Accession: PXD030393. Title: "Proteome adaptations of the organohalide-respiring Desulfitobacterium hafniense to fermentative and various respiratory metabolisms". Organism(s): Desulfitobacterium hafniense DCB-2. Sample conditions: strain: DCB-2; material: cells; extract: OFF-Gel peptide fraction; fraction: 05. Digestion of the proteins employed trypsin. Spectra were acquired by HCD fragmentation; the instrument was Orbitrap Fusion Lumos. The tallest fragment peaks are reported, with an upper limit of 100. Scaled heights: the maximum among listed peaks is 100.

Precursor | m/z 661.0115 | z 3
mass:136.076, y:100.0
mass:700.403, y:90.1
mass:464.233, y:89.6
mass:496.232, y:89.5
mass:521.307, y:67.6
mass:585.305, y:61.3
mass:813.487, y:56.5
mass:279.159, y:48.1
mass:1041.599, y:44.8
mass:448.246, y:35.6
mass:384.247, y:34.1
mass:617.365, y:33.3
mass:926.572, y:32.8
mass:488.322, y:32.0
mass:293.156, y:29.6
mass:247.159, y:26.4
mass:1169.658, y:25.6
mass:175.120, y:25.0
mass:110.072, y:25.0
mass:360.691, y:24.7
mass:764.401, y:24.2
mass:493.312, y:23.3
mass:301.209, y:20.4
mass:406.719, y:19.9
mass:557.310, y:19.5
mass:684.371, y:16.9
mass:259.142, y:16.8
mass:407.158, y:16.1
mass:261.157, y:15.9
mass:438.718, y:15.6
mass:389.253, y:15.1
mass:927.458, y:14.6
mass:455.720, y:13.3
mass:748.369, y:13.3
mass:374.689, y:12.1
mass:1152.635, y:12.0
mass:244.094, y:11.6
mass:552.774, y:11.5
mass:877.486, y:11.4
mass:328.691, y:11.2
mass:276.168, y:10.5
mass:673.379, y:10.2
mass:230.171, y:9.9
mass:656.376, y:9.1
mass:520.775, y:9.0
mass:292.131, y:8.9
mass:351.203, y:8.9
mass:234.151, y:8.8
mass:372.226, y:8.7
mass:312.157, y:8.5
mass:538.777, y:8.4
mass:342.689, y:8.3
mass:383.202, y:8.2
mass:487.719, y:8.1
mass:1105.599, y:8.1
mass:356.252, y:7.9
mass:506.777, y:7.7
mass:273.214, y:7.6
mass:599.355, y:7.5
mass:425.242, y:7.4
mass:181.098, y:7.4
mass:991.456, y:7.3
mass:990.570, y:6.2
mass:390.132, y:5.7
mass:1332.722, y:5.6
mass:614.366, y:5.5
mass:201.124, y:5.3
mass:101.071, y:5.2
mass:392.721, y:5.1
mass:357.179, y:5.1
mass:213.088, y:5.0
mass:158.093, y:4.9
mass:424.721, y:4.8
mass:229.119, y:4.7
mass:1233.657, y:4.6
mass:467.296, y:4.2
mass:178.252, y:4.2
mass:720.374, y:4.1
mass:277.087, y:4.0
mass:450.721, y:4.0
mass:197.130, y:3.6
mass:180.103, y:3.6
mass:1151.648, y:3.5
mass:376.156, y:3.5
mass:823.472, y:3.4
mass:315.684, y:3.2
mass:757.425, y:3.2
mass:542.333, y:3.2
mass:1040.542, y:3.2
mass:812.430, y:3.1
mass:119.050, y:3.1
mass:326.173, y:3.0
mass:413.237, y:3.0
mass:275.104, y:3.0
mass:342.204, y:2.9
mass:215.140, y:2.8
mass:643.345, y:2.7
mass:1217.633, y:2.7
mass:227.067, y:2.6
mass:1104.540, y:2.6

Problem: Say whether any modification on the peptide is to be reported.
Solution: Yes. To report: a TMT 6/10/11-plex tag on the N-terminus, oxidation on M2 and oxidation on M9.

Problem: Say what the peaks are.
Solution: 101.071 [imm(Q)] | 110.072 [imm(H)] | 136.076 [imm(Y)] | 158.093 [y1-17] | 175.120 [y1] | 197.130 [LT-18 internal] | 201.124 [DL-28 internal] | 215.140 [LT internal] | 229.119 [DL internal] | 230.171 [cleaved tag] | 244.094 [QD internal] | 259.142 [y2-17] | 273.214 [a1] | 276.168 [y2] | 277.087 [M[Oxidation]E internal] | 292.131 [YQ internal] | 293.156 [b3^2+] | 301.209 [b1] | 342.204 [DLI internal] | 357.179 [QDL internal] | 372.226 [y3-17] | 374.689 [b4^2+] | 376.156 [M[Oxidation]EV internal] | 384.247 [b2-64] | 389.253 [y3] | 407.158 [YQD internal] | 438.718 [b5^2+] | 448.246 [b2] | 487.719 [b6-17^2+] | 488.322 [y4] | 496.232 [b6^2+] | 521.307 [b3-64] | 552.774 [b7^2+] | 557.310 [a3] | 585.305 [b3] | 599.355 [y5-18] | 617.365 [y5] | 684.371 [b4-64] | 700.403 [y6-64] | 720.374 [a4] | 748.369 [b4] | 764.401 [y6] | 812.430 [b5-64] | 813.487 [y7-64] | 877.486 [y7] | 926.572 [y8-64] | 927.458 [b6-64] | 990.570 [y8] | 991.456 [b6] | 1040.542 [b7-64] | 1041.599 [y9-64] | 1104.540 [b7] | 1105.599 [y9] | 1169.658 [y10-64] | 1217.633 [b8] | 1233.657 [y10] | 1332.722 [y11-64]

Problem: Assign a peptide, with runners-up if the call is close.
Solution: {"[TMT6plex]-AM[Oxidation]HYQDLIM[Oxidation]EVLTR": 0.99}

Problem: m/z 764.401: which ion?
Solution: The m/z 764.401 peak is y6, meaning the last 6 residues (MEVLTR), charge 1+.

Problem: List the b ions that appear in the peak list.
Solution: b1, b2, b3, b4, b5, b6, b7 and b8.